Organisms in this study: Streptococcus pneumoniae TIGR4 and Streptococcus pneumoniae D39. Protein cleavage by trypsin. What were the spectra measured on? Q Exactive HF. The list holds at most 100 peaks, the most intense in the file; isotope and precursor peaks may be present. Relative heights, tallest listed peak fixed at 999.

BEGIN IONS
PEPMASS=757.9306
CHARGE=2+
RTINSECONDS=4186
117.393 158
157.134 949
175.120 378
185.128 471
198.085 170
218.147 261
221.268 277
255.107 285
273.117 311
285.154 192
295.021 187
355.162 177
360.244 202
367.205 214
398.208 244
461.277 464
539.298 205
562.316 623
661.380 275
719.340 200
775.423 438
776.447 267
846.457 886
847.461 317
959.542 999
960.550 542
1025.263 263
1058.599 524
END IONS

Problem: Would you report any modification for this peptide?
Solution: No, there is none to report.

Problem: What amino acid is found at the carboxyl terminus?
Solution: That is lysine (K).

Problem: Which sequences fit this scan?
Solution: AIGNTVLANVTSGVAK, confident, 99%

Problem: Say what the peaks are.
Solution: 959.542 [y10], 157.134 [a2], 846.457 [y9], 562.316 [y6], 960.550 [y10 M+1], 1058.599 [y11], 185.128 [b2], 461.277 [y5], 775.423 [y8], 847.461 [y9 M+1], 273.117 [int GNT], 255.107 [int GNT-18], 661.380 [y7], 218.147 [y2], 285.154 [int IGN]

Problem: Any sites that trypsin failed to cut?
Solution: No site was missed.

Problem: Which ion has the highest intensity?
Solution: Assignment for m/z 959.542: y10, i.e. the last 10 residues (LANVTSGVAK), charge 1+.

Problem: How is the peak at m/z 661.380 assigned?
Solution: m/z 661.380, ion y7, the last 7 residues (VTSGVAK), charge 1+.